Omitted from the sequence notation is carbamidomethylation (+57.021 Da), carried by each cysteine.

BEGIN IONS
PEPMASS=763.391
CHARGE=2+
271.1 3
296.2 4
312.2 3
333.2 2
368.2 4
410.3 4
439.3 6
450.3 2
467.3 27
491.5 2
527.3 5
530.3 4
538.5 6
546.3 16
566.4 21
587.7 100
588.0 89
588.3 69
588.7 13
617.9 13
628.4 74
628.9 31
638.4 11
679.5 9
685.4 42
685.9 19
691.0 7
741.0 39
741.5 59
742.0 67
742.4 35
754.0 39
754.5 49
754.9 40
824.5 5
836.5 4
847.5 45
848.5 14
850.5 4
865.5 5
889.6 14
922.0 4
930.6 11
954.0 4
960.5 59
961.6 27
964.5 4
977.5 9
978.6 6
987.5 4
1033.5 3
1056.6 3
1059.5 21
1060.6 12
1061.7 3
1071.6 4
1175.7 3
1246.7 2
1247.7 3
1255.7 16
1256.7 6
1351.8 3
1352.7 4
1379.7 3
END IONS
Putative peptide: [Carbamyl]-INPVVIEGDSFHR (moderate)
Assignments: b2 (271.1); y2 (312.2); b3 (368.2); a4 (439.3); b4-NH3 (450.3); b4 (467.3); y9++ (530.3); a5 (538.5); y4 (546.3); b5 (566.4); y11++ (628.4); b6 (679.5); y12++ (685.4); p-H2O++ (754.5); y7 (847.5); b8 (865.5); y8 (960.5); y8 M+1 (961.6); y9 (1059.5); y9 M+1 (1060.6); y11 (1255.7); y11 M+1 (1256.7); y12-NH3 (1352.7)

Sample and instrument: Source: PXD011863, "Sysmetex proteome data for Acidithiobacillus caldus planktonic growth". The sample material stems from Acidithiobacillus caldus. The digest was prepared with trypsin. Which instrument? LTQ Orbitrap Elite. Low-resolution MS/MS; allow 0.5 m/z on fragment masses.